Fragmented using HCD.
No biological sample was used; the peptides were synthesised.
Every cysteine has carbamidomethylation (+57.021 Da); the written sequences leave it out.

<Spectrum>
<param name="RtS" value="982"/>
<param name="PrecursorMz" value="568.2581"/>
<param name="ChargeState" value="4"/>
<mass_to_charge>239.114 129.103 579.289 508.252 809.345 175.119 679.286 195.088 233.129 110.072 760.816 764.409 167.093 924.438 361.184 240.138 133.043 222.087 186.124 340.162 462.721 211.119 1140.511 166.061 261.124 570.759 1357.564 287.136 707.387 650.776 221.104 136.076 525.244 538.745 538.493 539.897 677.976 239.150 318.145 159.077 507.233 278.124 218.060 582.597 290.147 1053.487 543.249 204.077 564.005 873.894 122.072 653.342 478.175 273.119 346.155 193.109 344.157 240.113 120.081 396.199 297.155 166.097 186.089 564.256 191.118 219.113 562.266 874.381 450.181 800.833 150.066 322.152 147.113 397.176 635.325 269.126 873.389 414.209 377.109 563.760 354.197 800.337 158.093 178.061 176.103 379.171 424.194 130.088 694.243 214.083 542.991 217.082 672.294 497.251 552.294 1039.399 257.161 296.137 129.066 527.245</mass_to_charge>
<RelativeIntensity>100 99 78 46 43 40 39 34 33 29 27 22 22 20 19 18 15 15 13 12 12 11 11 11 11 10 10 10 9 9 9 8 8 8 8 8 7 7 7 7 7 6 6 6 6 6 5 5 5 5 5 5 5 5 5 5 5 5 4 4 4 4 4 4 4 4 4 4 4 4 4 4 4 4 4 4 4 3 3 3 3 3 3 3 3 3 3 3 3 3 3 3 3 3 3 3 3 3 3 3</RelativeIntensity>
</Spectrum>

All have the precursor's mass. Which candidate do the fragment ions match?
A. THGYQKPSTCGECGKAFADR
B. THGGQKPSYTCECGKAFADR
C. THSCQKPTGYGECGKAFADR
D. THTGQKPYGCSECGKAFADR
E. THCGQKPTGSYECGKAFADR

D = THTGQKPYGCSECGKAFADR. b and y ions matched to peaks: 15 for A, 15 for B, 14 for C, 27 for D and 14 for E.

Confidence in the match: 99%
Marked peaks: 110.072 is Imm-H, 120.081 is Imm-F, 133.043 is Imm-C(cam), 136.076 is Imm-Y, 158.093 is y1-NH3, 159.077 is TG internal, 175.119 is y1, 186.089 is GQ internal, 186.124 is GK internal, 191.118 is AF-CO internal, 211.119 is a2, 217.082 is SE internal, 218.060 is GC internal, 219.113 is AF internal, 221.104 is b2-H2O, 233.129 is PY-CO internal, 239.114 is b2, 257.161 is QK internal, 261.124 is PY internal, 269.126 is TGQ-H2O internal, 273.119 is y2-NH3, 278.124 is HTG-H2O internal, 287.136 is TGQ internal, 290.147 is y2, 296.137 is HTG internal, 318.145 is PYG internal, 322.152 is b3-H2O, 340.162 is b3, 344.157 is y3-NH3, 346.155 is CGK internal, 354.197 is y6(2+), 361.184 is y3, 379.171 is b4-H2O, 424.194 is HTGQ internal, 462.721 is y8(2+), 478.175 is PYGC internal, 497.251 is a5, 507.233 is b5-H2O, 508.252 is y4, 525.244 is b5, 527.245 is y9(2+), 539.897 is y14(3+), 562.266 is y5-NH3, 563.760 is precursor-H2O(4+), 564.005 is precursor-NH3(4+), 564.256 is precursor-NH3(4+) iso1, 570.759 is y10(2+), 579.289 is y5, 582.597 is y15(3+), 635.325 is b6-H2O, 650.776 is y11(2+), 653.342 is b6, 677.976 is y18(3+), 679.286 is y12(2+), 707.387 is y6, 760.816 is y13(2+), 764.409 is y7, 800.337 is y14-H2O(2+), 800.833 is y14-NH3(2+), 809.345 is y14(2+), 873.389 is y15(2+), 873.894 is y15(2+) iso1, 924.438 is y8, 1053.487 is y9, 1140.511 is y10, 1357.564 is y12